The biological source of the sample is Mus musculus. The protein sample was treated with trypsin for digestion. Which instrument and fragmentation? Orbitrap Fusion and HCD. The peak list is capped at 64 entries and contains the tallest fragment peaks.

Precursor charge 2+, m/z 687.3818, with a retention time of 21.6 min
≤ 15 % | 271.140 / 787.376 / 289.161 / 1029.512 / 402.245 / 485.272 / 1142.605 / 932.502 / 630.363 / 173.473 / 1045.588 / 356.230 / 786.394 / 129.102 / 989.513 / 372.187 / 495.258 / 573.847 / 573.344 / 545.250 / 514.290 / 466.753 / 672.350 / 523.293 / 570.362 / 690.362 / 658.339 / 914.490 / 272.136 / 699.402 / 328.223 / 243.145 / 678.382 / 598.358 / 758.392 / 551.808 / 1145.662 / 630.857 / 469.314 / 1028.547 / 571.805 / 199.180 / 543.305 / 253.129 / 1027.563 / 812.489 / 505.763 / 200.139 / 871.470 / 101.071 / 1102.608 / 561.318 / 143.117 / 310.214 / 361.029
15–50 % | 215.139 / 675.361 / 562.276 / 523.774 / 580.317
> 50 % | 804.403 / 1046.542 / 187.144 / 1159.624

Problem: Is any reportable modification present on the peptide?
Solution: Yes. Modification list: a diglycine remnant of ubiquitin on K4 and carbamidomethylation on C7.

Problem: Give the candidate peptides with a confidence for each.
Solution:
- TLLK[GG]EIC[Carbamidomethyl]LRN, probability 0.99

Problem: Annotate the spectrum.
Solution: 187.144 is a2, 215.139 is b2, 272.136 is y2-NH3, 289.161 is y2, 310.214 is b3-H2O, 328.223 is b3, 356.230 is int. LK[GG], 372.187 is int. K[GG]E, 402.245 is y3, 469.314 is int. LLK[GG], 485.272 is int. LK[GG]E, 523.774 is y7++, 543.305 is b8++, 545.250 is y4-NH3, 562.276 is y4, 570.362 is b4, 571.805 is y8-NH3++, 580.317 is y8++, 598.358 is int. LLK[GG]E, 658.339 is y5-NH3, 675.361 is y5, 678.382 is parent-H2O++, 699.402 is b5, 786.394 is y6-H2O, 787.376 is y6-NH3, 804.403 is y6, 812.489 is b6, 1029.512 is y7-NH3, 1046.542 is y7, 1142.605 is y8-NH3, 1159.624 is y8

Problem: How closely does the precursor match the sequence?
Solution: That is an error of -0.5 ppm, since the calculated m/z is 687.3821.

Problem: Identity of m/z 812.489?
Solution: The annotation at m/z 812.489 is b6, which stands for the first 6 residues (TLLKEI), charge 1+.